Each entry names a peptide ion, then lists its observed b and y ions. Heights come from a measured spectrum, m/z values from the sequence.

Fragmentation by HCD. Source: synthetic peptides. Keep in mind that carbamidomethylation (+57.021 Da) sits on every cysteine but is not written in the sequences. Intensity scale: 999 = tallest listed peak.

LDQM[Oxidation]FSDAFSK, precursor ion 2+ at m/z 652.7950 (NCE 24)
538.740;999 "y9²⁺"
801.378;999 "y7"
948.413;669 "y8"
654.309;639 "y6"
234.145;559 "y2"
229.118;420 "b2"
357.177;380 "b3"
381.213;370 "y3"
596.253;350 "y10²⁺"
504.212;330 "b4"
147.113;300 "y1"
1191.499;290 "y10"
452.250;260 "y4"
651.281;200 "b5"
567.277;180 "y5"
1076.472;180 "y9"
924.377;90 "b8"
1071.445;90 "b9"

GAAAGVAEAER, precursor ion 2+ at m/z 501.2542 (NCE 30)
802.405;999 "y8"
575.278;979 "y5"
129.066;460 "b2"
200.103;310 "b3"
873.442;300 "y9"
375.199;160 "y3"
427.230;90 "b6"
328.162;70 "b5"
437.225;70 "y9²⁺"
401.706;30 "y8²⁺"
504.241;20 "y4"
731.368;20 "y7"
271.140;10 "b4"

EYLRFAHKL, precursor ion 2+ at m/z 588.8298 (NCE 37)
917.463;999 "b7"
780.404;909 "b6"
260.197;589 "y2"
523.283;512 "b8²⁺"
562.298;359 "b4"
709.367;179 "b5"
293.113;166 "b2"
132.102;154 "y1"
397.256;102 "y3"

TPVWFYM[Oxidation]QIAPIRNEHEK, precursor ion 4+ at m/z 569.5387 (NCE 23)
547.291;999 "y9²⁺"
667.862;609 "y11²⁺"
603.833;440 "y10²⁺"
511.773;240 "y8²⁺"
794.387;220 "b6"
631.324;190 "b5"
741.380;160 "y12²⁺"
494.589;120 "y12³⁺"
1069.481;110 "b8"
941.423;60 "b7"
548.944;50 "y13³⁺"
484.255;30 "b4"
659.993;30 "y15³⁺"
199.108;20 "b2"
298.176;20 "b3"
341.517;20 "y8³⁺"
365.196;20 "y9³⁺"
597.966;20 "y14³⁺"
693.016;20 "y16³⁺"
822.912;20 "y13²⁺"
147.113;10 "y1"
445.577;10 "y11³⁺"
710.347;10 "b17³⁺"
896.446;10 "y14²⁺"

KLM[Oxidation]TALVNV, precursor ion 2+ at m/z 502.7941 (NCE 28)
674.391;999 "b6"
773.459;629 "b7"
232.129;460 "y2"
887.502;220 "b8"
561.307;210 "b5"
118.086;150 "y1"
281.157;50 "b5²⁺"
331.198;40 "y3"
389.222;30 "b3"
337.699;20 "b6²⁺"
490.269;20 "b4"
387.233;10 "b7²⁺"
444.255;10 "b8²⁺"

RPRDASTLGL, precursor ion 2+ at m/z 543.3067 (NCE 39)
189.123;999 "y2"
392.707;841 "b7²⁺"
477.759;683 "b9²⁺"
132.102;578 "y1"
929.505;526 "y9"
449.249;368 "b8²⁺"
525.289;315 "b4"
254.161;263 "b2"
342.183;210 "b6²⁺"
298.667;158 "b5²⁺"
302.207;158 "y3"
410.262;105 "b3"
465.256;105 "y9²⁺"
832.452;105 "y8"
596.326;53 "b5"
784.406;53 "b7"
954.512;53 "b9"

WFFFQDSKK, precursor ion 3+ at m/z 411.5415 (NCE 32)
752.394;999 "y6"
477.267;959 "y4"
362.240;759 "y3"
605.325;519 "y5"
334.155;400 "b2"
147.113;340 "y1"
181.624;320 "y3²⁺"
275.208;300 "y2"
899.462;220 "y7"
376.701;190 "y6²⁺"
450.235;170 "y7²⁺"
481.223;130 "b3"
628.292;130 "b4"
523.769;50 "y8²⁺"
239.137;40 "y4²⁺"
303.166;30 "y5²⁺"

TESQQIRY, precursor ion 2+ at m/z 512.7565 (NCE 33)
794.416;999 "y6"
231.098;290 "b2"
579.325;230 "y4"
338.182;170 "y2"
707.383;130 "y5"
451.266;120 "y3"
923.458;70 "y7"
182.081;50 "y1"
318.130;20 "b3"
422.220;10 "b7²⁺"
843.432;10 "b7"

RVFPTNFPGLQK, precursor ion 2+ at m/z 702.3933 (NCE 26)
862.457;999 "b7"
1129.615;799 "b10"
542.330;669 "y5"
1257.674;410 "b11"
275.171;340 "y2"
1016.531;340 "b9"
147.113;330 "y1"
403.245;310 "b3"
715.389;290 "b6"
1001.541;250 "y9"
689.398;120 "y6"
508.769;100 "b9²⁺"
565.311;80 "b10²⁺"
388.255;70 "y3"
256.177;40 "b2"
445.277;40 "y4"
431.732;30 "b7²⁺"
803.441;30 "y7"
1247.678;30 "y11"

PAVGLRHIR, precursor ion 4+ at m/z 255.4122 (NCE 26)
376.238;999 "y6²⁺"
425.772;380 "y7²⁺"
175.119;160 "y1"
288.203;110 "y2"
425.262;70 "y3"
169.097;40 "b2"
347.727;40 "y5²⁺"
291.185;30 "y4²⁺"
297.690;30 "b6²⁺"
213.135;20 "y3²⁺"
268.166;20 "b3"
284.184;20 "y7³⁺"
325.187;20 "b4"
594.372;20 "b6"